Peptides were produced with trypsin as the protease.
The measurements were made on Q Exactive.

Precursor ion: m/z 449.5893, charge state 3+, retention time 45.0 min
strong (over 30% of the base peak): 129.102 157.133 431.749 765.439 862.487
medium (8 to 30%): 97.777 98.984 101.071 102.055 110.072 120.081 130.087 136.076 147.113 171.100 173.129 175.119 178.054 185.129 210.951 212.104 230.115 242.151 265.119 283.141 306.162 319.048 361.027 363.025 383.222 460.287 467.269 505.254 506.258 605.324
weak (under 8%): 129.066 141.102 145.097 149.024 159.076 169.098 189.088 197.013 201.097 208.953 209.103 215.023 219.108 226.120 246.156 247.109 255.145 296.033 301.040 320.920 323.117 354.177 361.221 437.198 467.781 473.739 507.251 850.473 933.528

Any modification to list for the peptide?
Modifications to report: none.

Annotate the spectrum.
y1 +R = 175.119; y3 +VS = 361.221; y4 +V = 460.287; y7 +PAH = 765.439; y7^2 = 383.222; y8 +P = 862.487; y8^2 = 431.749; y9 +A = 933.528; y9^2 = 467.269; b2 +LA = 185.129; b3 +G = 242.151; a2 = 157.133; int. AG-CO = 101.071; int. AG = 129.066; int. AP-CO = 141.102; int. AP = 169.098; int. AH = 209.103; int. GAT-H2O = 212.104; int. GAT = 230.115; immonium H = 110.072

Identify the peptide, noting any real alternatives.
{"LAGATAPPAHVVSR": "99%"}

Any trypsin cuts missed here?
No site was missed.